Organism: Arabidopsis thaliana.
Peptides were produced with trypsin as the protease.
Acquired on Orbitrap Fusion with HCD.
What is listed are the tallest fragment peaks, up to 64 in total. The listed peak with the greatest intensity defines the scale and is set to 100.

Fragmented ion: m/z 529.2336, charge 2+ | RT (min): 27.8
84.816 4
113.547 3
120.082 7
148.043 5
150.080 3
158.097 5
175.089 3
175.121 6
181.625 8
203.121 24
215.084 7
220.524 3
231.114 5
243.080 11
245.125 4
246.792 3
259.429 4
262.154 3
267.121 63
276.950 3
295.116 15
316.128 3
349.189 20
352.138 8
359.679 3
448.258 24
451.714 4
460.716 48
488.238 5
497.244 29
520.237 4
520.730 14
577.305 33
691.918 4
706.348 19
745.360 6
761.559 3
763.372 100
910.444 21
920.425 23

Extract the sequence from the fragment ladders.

The precursor ion (m/z 529.2336, charge 2+) has a neutral mass of 1056.453 Da.

y series (read from the C-terminus; start 19.018, water plus a proton):
y1 175.121: +156.103 = R
y2 262.154: +87.033 = S
y3 349.189: +87.035 = S
y4 448.258: +99.069 = V
y5 577.305: +129.047 = E
y6 706.348: +129.043 = E
y7 763.372: +57.024 = G
y8 910.444: +147.072 = F
From the final y ion to the whole peptide (MH+): 147.02 = M(+15.99)

b-ion ladder, read starting at the N-terminus, from a single proton (1.007):
b2 295.116: +294.109 = tentatively F + M(+15.99), or M + Y, order unknown
b3 352.138: +57.022 = G

Match: M(+15.99)FGEEVSSR, calculated mass 1056.455 Da.

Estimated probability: 0.99
Peak assignments: 120.08 (imm. F) | 158.10 (y1-NH3) | 175.12 (y1) | 245.13 (y2-NH3) | 262.15 (y2) | 267.12 (a2) | 295.12 (b2) | 349.19 (y3) | 352.14 (b3) | 448.26 (y4) | 497.24 (parent-CH4SO 2+) | 520.24 (parent-H2O 2+) | 520.73 (parent-NH3 2+) | 577.31 (y5) | 706.35 (y6) | 745.36 (y7-H2O) | 763.37 (y7) | 910.44 (y8)